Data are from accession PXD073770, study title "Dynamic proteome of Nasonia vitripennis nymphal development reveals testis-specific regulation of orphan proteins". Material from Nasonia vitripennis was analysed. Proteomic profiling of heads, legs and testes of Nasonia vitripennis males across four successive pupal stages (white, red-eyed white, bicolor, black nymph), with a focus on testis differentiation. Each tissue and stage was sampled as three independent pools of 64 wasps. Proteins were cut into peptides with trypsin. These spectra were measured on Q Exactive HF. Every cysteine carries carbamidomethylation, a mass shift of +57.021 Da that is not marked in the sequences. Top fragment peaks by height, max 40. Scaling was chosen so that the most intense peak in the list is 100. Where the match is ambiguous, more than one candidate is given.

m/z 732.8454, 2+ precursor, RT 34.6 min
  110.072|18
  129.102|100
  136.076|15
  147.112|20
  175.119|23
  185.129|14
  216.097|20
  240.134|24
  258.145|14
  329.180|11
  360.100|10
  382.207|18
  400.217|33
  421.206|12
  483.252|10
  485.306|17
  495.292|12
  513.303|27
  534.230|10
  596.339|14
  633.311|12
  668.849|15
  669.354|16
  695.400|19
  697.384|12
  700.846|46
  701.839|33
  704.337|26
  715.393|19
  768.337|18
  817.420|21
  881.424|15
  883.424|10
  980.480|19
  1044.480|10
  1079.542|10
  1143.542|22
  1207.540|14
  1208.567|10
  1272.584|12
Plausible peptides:
1. KEYYLAVM(ox)M(ox)ER [99%]
PTMs: oxidation on M8 and oxidation on M9
Theoretical neutral mass: 1463.6789 Da
Precursor error: -1.8 ppm
Bonds covered: 5 of 10
Protein: Succinate--CoA ligase [ADP-forming] subunit beta, mitochondrial (A0A7M7J8D2)
Taxon: Nasonia vitripennis
Stretches of unproven order: K1-E2, A6-E10
Matched peaks:
175.119 → y1
768.337 → y6
881.424 → y7
1044.480 → y8
1207.540 → y9
258.145 → b2
421.206 → b3
534.230 → y4-CH4SO
704.337 → y6-CH4SO
817.420 → y7-CH4SO
980.480 → y8-CH4SO
240.134 → b2-H2O
1143.542 → b9-H2O
1272.584 → b10-H2O
700.846 → precursor-CH4SO++
136.076 → imm. Y